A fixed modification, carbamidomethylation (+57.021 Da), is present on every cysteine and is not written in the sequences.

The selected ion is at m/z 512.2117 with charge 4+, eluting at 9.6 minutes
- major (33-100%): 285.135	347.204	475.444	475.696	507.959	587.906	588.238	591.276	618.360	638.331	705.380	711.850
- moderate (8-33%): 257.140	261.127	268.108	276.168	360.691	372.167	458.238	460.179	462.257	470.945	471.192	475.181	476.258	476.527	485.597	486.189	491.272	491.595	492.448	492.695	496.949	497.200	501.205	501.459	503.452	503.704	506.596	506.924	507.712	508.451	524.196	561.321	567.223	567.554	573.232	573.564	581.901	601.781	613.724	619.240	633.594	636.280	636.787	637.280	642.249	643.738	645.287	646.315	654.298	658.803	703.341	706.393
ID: FHSYTAQTHDTQDEATR, carrying a calcium ion in place of two protons (+37.947 Da) at an undetermined site
Match confidence: fairly high
Source protein: Molybdopterin oxidoreductase, iron-sulfur binding subunit (MXAN_6079, Q1CZF9)
Peak annotations:
- y2, 276.168
- y3, 347.204
- y5, 591.276
- y15 3+, 587.906
- y16 3+, 633.594
- y16 4+, 475.444
- b2, 285.135
- b3, 372.167
- b5, 636.280
- b10 2+, 613.724
- b13 3+, 524.196
- b14 3+, 567.223
- y4-H2O, 458.238
- a2, 257.140
- precursor-H2O 4+, 507.712
- precursor-NH3 4+, 507.959
- y16 4+ M+1, 475.696
- b14 3+ M+1, 567.554
- y15 3+ M+1, 588.238

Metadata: The biological material was derived from Myxococcus xanthus DK 1622. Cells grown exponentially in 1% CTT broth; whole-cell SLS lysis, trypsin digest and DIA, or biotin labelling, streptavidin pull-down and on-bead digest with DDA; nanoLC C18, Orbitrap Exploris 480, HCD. The sample: strain: DK1622 background; material: cells. Enzyme used for proteolysis: trypsin. These are HCD spectra acquired on Orbitrap Exploris 480.